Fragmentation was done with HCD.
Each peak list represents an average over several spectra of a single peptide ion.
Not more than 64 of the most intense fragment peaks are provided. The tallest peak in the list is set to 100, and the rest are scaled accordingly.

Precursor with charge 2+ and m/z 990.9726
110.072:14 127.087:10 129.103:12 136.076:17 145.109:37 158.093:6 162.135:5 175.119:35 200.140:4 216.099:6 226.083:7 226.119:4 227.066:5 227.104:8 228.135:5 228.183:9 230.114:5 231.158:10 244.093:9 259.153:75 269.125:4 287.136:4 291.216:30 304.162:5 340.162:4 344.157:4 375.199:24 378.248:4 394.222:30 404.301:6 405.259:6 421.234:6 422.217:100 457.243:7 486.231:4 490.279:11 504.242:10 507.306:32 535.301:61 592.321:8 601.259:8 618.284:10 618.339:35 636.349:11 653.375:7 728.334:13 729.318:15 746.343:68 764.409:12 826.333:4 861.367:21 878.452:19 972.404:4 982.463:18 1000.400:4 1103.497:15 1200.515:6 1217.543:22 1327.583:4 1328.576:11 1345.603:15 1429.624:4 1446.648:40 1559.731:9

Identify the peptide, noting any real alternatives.
[iTRAQ4plex]-NYITQNIEDQNEAER
ID confidence: near certain, 99%

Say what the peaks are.
- y1, 175.119
- y2, 304.162
- y3, 375.199
- y4, 504.242
- y5, 618.284
- y6, 746.343
- y7, 861.367
- y9, 1103.497
- y10, 1217.543
- y11, 1345.603
- y12, 1446.648
- y13, 1559.731
- b1, 259.153
- b2, 422.217
- b3, 535.301
- b4, 636.349
- b5, 764.409
- b6, 878.452
- y1-NH3, 158.093
- y2-NH3, 287.136
- y4-H2O, 486.231
- y5-NH3, 601.259
- y6-H2O, 728.334
- y6-NH3, 729.318
- y8-H2O, 972.404
- y10-NH3, 1200.515
- y11-H2O, 1327.583
- y11-NH3, 1328.576
- y12-NH3, 1429.624
- b4-H2O, 618.339
- a1, 231.158
- a2, 394.222
- a3, 507.306
- precursor-NH3 2+, 982.463
- NI-CO internal, 200.140
- DQ-CO internal, 216.099
- NI internal, 228.135
- TQ internal, 230.114
- DQ internal, 244.093
- TQN internal, 344.157
- ITQN internal, 457.243
- imm(Y), 136.076
- intact tag, 145.109

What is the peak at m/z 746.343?
The signal at m/z 746.343 is annotated y6: the last 6 residues (QNEAER), charge 1+.

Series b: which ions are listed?
b1, b2, b3, b4, b5 and b6.